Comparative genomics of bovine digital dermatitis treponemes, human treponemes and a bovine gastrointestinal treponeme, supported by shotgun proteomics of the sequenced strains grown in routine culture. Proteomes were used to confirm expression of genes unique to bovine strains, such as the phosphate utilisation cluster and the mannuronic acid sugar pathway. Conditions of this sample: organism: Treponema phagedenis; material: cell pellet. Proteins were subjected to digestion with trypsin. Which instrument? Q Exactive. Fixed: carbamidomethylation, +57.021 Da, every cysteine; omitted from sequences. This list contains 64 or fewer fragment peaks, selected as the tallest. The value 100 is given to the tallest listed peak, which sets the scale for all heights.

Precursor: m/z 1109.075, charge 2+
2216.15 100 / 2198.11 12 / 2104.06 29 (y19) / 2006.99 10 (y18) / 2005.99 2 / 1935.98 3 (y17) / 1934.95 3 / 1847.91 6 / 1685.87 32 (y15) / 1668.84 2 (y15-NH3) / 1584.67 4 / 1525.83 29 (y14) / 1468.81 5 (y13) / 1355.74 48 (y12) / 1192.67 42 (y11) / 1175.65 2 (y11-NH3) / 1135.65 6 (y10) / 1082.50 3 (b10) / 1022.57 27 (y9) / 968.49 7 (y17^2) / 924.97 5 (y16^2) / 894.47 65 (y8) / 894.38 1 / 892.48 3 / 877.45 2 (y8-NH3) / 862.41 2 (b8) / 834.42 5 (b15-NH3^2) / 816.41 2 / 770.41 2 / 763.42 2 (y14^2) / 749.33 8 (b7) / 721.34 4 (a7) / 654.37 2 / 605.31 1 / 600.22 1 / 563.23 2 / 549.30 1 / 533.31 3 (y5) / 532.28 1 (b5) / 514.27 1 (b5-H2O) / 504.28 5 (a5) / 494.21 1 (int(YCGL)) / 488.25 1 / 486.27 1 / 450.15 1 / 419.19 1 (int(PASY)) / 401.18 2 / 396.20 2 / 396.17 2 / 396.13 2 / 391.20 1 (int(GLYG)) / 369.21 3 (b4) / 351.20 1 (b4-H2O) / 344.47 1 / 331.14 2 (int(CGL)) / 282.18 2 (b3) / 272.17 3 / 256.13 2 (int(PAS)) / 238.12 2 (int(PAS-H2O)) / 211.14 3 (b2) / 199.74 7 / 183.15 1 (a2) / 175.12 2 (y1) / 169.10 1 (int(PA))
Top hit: LPASYCGLYGLKPTYGTLSR 99%
Molecular formula: C101H157N25O29S
Explained intensity: 69%
Backbone bonds with an ion: 14 of 19
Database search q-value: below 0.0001
From protein: Glutamyl-tRNA(Gln) amidotransferase subunit A (gatA, A0A0B7GXQ5)
Location: 184-203
Observed mass: 2216.135 Da